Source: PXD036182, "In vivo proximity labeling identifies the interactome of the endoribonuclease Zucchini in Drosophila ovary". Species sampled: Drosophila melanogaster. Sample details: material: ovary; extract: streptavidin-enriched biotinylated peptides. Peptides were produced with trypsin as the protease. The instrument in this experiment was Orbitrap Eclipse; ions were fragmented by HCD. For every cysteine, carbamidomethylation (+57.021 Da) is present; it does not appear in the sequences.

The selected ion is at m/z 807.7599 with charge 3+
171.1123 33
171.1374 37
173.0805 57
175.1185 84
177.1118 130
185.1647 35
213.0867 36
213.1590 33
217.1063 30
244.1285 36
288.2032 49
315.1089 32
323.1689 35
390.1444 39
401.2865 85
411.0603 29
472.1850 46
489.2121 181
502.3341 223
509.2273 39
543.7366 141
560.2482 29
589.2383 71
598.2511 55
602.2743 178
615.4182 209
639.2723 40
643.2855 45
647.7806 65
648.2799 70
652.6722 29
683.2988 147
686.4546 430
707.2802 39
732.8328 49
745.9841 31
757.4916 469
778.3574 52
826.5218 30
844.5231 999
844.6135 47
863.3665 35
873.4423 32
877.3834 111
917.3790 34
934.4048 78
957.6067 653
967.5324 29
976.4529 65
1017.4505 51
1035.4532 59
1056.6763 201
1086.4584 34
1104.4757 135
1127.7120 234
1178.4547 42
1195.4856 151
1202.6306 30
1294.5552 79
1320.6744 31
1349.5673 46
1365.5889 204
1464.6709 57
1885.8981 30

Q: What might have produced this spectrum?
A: VSGMNPGYGATCVAVLSAALTILR [99%]

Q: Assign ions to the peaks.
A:
| m/z | ion |
|---|---|
| 171.1123 | internal VA |
| 175.1185 | y(1) |
| 185.1647 | internal VL-28 |
| 213.1590 | internal VL |
| 244.1285 | b(3) |
| 288.2032 | y(2) |
| 390.1444 | internal SGMN |
| 401.2865 | y(3) |
| 472.1850 | b(5)-17 |
| 489.2121 | b(5) |
| 502.3341 | y(4) |
| 615.4182 | y(5) |
| 643.2855 | b(7) |
| 686.4546 | y(6) |
| 757.4916 | y(7) |
| 844.5231 | y(8) |
| 863.3665 | b(9) |
| 917.3790 | b(10)-17 |
| 934.4048 | b(10) |
| 957.6067 | y(9) |
| 1017.4505 | b(11)-18 |
| 1035.4532 | b(11) |
| 1056.6763 | y(10) |
| 1127.7120 | y(11) |
| 1178.4547 | b(12)-17 |
| 1195.4856 | b(12) |
| 1294.5552 | b(13) |
| 1365.5889 | b(14) |
| 1464.6709 | b(15) |

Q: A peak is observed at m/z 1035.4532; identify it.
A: The ion at m/z 1035.4532 is b(11), corresponding to the first 11 residues (VSGMNPGYGAT), charge 1+.

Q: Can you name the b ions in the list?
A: b3, b5, b7, b9, b10, b11, b12, b13, b14 and b15.

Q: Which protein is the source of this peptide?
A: AT14148p (Sccpdh1, Q9VN86), residues 365 to 388.

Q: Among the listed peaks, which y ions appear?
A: y1, y2, y3, y4, y5, y6, y7, y8, y9, y10 and y11.